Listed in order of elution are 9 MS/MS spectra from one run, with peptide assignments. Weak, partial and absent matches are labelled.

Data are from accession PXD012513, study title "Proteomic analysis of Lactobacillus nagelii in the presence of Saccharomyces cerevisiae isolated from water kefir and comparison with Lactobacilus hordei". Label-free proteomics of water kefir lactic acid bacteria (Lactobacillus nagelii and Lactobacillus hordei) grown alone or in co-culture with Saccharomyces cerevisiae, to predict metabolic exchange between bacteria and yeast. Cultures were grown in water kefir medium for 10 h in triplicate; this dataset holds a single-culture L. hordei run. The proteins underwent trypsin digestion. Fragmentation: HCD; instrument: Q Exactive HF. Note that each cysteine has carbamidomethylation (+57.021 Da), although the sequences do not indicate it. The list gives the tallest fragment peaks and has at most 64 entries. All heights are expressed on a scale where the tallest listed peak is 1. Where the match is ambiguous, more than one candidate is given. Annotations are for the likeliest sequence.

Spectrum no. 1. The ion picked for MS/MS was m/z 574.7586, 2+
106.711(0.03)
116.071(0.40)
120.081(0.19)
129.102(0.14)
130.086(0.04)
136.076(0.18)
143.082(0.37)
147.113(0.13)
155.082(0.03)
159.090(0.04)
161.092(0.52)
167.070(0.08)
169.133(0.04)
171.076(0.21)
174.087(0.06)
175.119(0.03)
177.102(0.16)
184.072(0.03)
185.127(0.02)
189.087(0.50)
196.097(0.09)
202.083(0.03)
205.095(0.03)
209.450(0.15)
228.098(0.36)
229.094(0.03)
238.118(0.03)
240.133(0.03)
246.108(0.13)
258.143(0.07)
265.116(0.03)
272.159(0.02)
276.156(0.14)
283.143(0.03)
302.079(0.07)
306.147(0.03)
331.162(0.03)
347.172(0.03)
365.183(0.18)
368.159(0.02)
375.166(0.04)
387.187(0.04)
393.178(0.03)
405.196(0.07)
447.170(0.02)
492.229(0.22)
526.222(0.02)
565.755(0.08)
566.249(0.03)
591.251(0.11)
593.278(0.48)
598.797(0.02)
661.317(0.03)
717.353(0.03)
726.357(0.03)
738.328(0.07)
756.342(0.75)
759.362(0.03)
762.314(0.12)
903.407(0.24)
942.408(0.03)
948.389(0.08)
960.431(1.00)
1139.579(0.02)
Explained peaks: y8 960.431, y6 756.342, a2 161.092, b2 189.087, y5 593.278, b3-H2O 228.098, y7 903.407, y4 492.229, b2-H2O 171.076, F immonium 120.081, a4 365.183, Y immonium 136.076, internal GF-CO 177.102, y2 276.156, y1-H2O 129.102, b3 246.108, y1 147.113, precursor-H2O++ 565.755, y2-H2O 258.143, y6-H2O 738.328, y3 405.196, y1-NH3 130.086, b4-H2O 375.166, y3-H2O 387.187, b4 393.178, precursor-NH3++ 566.249, internal TGF 306.147, internal YT 265.116, internal GF 205.095, internal TSEE 447.170, internal GFY 368.159
Candidate: STGFYTSEEK (99%)
Modifications: none; Backbone bonds with an ion: 8 of 9; Taxon: Liquorilactobacillus hordei; Neutral mass: 1147.503 Da

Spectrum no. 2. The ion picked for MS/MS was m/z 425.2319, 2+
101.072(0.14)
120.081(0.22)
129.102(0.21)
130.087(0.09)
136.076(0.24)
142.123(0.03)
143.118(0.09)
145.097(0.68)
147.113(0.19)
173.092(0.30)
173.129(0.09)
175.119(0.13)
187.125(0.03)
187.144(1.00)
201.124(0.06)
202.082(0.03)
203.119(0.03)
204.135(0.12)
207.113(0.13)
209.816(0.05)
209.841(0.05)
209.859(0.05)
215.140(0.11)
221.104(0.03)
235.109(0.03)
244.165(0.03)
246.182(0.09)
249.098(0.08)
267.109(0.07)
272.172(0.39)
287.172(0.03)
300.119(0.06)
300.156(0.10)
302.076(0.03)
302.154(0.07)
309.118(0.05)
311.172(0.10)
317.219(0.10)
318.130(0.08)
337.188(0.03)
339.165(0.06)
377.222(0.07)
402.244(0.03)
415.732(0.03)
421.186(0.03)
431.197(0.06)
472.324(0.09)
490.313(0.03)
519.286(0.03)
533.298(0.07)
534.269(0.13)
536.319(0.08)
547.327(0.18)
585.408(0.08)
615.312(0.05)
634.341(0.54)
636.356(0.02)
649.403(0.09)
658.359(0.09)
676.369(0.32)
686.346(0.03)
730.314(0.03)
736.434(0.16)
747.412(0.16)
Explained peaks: a2 145.097, y6 676.369, b2 173.092, y1-H2O 129.102, y1 147.113, y5 547.327, y7 747.412, internal EGL 300.156, y6-H2O 658.359, y1-NH3 130.087, y2 246.182, y3 377.222, internal GLM 302.154, internal EGLM 431.197
Candidate: TAEGLMVK picked at isotope +1 (99%)
Modifications: none; Backbone bonds with an ion: 6 of 7; Taxon: Liquorilactobacillus hordei; Neutral mass: 848.449 Da (M+1 peak)

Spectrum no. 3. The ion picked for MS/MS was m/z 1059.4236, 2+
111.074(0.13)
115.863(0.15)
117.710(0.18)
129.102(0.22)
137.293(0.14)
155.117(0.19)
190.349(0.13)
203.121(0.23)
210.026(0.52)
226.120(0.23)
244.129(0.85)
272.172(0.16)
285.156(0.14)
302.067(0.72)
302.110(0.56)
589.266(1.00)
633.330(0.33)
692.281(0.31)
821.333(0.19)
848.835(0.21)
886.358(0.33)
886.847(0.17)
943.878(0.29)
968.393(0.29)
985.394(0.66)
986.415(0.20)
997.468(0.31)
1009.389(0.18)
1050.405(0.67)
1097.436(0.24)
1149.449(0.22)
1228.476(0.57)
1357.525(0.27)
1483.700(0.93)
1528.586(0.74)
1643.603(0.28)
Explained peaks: b5 589.266, internal DK 244.129, y13 1528.586, precursor-NH3++ 1050.405, b17++ 985.394, y10 1228.476, y15++ 886.358, y6 692.281, y8 968.393, y16++ 943.878, y14 1643.603, y11 1357.525, y9 1097.436, a2 203.121, b10 1149.449, b14++ 848.835, y7 821.333, y17++ 1009.389
Candidate: VMDKDGNEMEFERDSADE picked at isotope +1 (99%)
Modifications: none; Backbone bonds with an ion: 13 of 17; Taxon: Liquorilactobacillus hordei; Neutral mass: 2116.833 Da (M+1 peak)

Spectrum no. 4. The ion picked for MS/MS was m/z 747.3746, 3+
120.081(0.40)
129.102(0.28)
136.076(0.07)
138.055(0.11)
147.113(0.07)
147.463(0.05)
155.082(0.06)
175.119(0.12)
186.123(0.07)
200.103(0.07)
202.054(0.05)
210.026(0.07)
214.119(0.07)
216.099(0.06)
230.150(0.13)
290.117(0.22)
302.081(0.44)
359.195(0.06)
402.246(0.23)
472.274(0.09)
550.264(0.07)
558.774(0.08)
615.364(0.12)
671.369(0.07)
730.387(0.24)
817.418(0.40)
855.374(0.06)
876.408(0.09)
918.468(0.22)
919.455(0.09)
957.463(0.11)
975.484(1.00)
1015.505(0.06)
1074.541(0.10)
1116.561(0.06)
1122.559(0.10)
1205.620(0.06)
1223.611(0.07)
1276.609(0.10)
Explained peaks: y9 975.484, F immonium 120.081, y7 817.418, y6 730.387, y3 402.246, y8 918.468, b2 230.150, y5 615.364, y1 175.119, y9-H2O 957.463, y10 1122.559, b4 472.274, b10++ 558.774, internal NV-CO 186.123, internal NV 214.119, b10-NH3++ 550.264, y11 1223.611, internal AQ 200.103, b6 671.369, internal TN 216.099, b10 1116.561, b3 359.195, b9 1015.505
Candidate: TKEIAQETNTFGTSDNVNLR picked at isotope +2 (99%)
Modifications: none; Backbone bonds with an ion: 13 of 19; Taxon: Liquorilactobacillus hordei; Neutral mass: 2239.102 Da (M+2 peak)

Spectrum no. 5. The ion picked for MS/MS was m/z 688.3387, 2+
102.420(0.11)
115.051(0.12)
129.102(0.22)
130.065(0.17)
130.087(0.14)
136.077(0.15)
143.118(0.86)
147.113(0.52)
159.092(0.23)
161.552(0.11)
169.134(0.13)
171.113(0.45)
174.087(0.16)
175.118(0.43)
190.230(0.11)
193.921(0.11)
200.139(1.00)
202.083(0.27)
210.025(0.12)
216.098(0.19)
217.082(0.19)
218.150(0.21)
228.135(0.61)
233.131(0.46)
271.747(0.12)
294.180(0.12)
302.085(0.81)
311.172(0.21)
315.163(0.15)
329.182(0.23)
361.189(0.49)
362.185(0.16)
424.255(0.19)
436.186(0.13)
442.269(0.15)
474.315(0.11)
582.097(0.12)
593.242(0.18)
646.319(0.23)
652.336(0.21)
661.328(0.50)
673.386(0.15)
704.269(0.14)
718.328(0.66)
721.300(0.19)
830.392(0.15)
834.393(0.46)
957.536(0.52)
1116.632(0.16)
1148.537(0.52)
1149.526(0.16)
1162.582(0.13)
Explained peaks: a2 200.139, b2 228.135, y1 147.113, y10 1148.537, y1-H2O 129.102, y6 721.300, y5 593.242, internal SLIQ 442.269, y6-NH3 704.269, y1-NH3 130.087
Candidate: NLNSLIQEN(deam)SDK (80%); else other (20%)
Neutral mass: 1374.663 Da

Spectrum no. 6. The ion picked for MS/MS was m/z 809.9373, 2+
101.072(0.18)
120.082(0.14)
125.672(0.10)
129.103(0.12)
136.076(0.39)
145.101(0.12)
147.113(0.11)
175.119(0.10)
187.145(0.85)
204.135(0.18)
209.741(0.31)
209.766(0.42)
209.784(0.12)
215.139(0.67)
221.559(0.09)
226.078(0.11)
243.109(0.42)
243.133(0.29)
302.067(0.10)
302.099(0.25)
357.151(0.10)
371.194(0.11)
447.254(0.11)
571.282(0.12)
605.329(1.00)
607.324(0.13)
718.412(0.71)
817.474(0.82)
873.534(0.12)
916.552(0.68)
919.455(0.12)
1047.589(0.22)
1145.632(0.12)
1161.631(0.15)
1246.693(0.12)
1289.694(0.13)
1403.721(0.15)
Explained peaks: y7 605.329, a2 187.145, y9 817.474, y8 718.412, y10 916.552, b2 215.139, internal NQ 243.109, y11 1047.589, Q immonium 101.072, y2 204.135, y12 1161.631, y14 1403.721, y13 1289.694, b5 571.282, y1-H2O 129.103, y1 147.113, y5 447.254, internal NQN 357.151
Candidate: TLNQNMVVIGTSGVGK picked at isotope +1 (99%)
Modifications: none; Backbone bonds with an ion: 11 of 15; Taxon: Liquorilactobacillus hordei; Neutral mass: 1617.860 Da (M+1 peak)

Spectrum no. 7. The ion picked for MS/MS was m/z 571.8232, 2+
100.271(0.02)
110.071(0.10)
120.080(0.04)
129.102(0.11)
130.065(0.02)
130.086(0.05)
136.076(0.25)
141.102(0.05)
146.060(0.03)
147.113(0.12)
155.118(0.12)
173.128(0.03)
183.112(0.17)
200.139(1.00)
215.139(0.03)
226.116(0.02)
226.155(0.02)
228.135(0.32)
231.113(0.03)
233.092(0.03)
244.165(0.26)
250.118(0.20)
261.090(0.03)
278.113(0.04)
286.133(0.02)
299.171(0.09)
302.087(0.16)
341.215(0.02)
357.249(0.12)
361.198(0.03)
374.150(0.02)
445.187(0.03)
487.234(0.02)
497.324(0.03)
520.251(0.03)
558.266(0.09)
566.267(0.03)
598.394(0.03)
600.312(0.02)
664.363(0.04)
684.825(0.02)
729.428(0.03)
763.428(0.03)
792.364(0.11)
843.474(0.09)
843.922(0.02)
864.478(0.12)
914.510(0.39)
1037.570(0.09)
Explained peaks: a2 200.139, y8 914.510, b2 228.135, y2 244.165, y3 357.249, y1 147.113, y1-H2O 129.102, y7 843.474, b3 299.171, y1-NH3 130.086, internal ANMQ 445.187, y6 729.428, y5 598.394, internal NMQ 374.150, internal NMQI 487.234, y2-H2O 226.155
Candidate: NIANMQILPK picked at isotope +1 (99%)
Modifications: none; Backbone bonds with an ion: 7 of 9; Taxon: Liquorilactobacillus hordei; Neutral mass: 1141.632 Da (M+1 peak)

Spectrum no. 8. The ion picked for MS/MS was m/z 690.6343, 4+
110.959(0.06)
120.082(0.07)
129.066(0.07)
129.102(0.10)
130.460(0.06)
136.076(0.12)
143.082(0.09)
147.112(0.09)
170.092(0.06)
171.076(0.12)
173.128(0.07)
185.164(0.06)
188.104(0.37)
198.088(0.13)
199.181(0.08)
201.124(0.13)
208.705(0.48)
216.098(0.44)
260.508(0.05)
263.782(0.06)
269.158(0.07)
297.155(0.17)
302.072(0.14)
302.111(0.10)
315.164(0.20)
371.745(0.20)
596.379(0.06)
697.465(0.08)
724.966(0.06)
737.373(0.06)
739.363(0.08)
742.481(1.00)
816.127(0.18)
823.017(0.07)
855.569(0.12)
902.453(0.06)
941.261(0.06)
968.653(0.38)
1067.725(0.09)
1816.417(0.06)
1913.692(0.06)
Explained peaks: y7 742.481, b2 216.098, y9 968.653, a2 188.104, y7++ 371.745, b3 315.164, b3-H2O 297.155, b2-H2O 198.088, internal TV 201.124, y8 855.569, y1-H2O 129.102, y1 147.112, y10 1067.725, F immonium 120.082, internal TV-CO 173.128, y16++ 823.017, y14++ 724.966, internal PLKGTV 596.379
Candidate: NTVTNN(deam)GEFHPVPGNIVLIPLKGTVK (60%); else NTVTNNGEFHPVPGNIVLIPLKGTVK picked at isotope +1 (15%); else NTVTN(deam)NGEFHPVPGNIVLIPLKGTVK (10%)
Taxon: Liquorilactobacillus nagelii; Neutral mass: 2758.508 Da

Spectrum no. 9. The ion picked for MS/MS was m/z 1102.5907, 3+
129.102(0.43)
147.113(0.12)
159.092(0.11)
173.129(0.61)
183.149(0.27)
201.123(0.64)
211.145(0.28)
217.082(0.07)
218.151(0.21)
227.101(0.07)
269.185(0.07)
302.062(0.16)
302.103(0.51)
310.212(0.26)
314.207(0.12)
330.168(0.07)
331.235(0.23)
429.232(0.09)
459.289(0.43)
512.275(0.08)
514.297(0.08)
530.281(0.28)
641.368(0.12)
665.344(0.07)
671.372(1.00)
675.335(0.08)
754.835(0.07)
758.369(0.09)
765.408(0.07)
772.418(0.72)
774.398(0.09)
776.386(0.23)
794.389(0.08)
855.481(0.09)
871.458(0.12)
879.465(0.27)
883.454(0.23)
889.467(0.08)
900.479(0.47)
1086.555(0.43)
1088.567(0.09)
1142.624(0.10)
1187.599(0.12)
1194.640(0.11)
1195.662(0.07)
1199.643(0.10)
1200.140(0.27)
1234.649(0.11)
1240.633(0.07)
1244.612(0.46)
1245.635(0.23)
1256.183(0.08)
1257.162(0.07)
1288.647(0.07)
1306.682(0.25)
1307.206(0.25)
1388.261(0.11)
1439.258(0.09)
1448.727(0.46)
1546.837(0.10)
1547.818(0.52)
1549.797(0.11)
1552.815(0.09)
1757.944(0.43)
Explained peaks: y7 671.372, y8 772.418, b2 201.123, a2 173.129, b14 1547.818, y9 900.479, y14 1448.727, y12 1244.612, y10 1086.555, y5 459.289, b16 1757.944, y1-H2O 129.102, b5 530.281, internal IP 211.145, internal IP-CO 183.149, y17++ 879.465, y23++ isotope 1200.140, internal PIV 310.212, y3 331.235, b7-H2O 776.386, y9-NH3 883.454, y2 218.151, b3 314.207, y1 147.113, y11 1187.599, y26++ 1388.261, W immonium 159.092, b22-NH3++ 1194.640, y23++ 1199.643, y22++ 1142.624, b4 429.232, y15++ 774.398, y29++ 1552.815, b5-H2O 512.275, b6-H2O 675.335, y24++ 1256.183, b8-H2O 889.467, b7 794.389, b12-H2O 1288.647, b14-H2O++ 765.408, internal DT 217.082, internal IDT 330.168
Candidate: SLIDTYTLNN(deam)GIKIPIVGFGTWQTPDGAIAK picked at isotope +1 (85%); else other (15%)
Modifications: deamidation on N10; Backbone bonds with an ion: 20 of 30; Taxon: Liquorilactobacillus hordei; Neutral mass: 3304.750 Da (M+1 peak)